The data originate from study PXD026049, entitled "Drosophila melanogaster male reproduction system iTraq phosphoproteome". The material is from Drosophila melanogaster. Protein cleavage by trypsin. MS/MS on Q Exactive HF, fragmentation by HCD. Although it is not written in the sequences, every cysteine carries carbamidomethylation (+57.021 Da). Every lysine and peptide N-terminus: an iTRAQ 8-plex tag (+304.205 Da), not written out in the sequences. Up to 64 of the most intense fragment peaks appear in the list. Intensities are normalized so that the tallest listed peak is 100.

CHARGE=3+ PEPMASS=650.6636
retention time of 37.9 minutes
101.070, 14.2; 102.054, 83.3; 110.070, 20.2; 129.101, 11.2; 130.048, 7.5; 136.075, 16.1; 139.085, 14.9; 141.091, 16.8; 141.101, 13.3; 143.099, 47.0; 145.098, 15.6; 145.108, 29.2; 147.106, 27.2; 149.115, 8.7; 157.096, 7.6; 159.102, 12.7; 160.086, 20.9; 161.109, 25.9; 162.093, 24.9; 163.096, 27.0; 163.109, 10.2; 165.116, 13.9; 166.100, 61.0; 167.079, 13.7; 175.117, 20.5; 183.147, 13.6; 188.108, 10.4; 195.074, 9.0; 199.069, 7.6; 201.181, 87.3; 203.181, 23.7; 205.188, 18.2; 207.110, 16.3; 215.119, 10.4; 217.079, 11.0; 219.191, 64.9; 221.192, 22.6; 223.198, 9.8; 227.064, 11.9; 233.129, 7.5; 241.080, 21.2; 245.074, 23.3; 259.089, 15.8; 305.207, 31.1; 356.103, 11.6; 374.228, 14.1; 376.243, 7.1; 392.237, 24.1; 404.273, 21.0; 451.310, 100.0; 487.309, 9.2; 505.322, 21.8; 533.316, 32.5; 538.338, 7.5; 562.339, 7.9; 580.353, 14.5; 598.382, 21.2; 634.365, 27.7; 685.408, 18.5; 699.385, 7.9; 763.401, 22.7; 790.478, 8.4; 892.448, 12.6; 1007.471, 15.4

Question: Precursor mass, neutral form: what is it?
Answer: Computed: 1948.969 Da. Method: (m/z − 1.00728) × 3.

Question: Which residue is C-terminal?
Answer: Lysine, written K.

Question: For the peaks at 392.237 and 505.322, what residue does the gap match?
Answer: The match is leucine or isoleucine (L/I): gap 113.085, residue mass 113.084.

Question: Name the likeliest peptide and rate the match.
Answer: SLEEEDEESFK
Assignment confidence: very high, 99%

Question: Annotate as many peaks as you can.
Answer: Imm-E = 102.054 | tag ion = 305.207 | b1 = 392.237 | y1 = 451.310 | b2-H2O = 487.309 | b2 = 505.322 | y2 = 598.382 | b3 = 634.365 | y3 = 685.408 | b4 = 763.401 | b5 = 892.448 | b6 = 1007.471

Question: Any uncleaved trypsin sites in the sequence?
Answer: No.

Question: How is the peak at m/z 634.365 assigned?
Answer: The signal at m/z 634.365 corresponds to b3, namely the first 3 residues (SLE), charge 1+.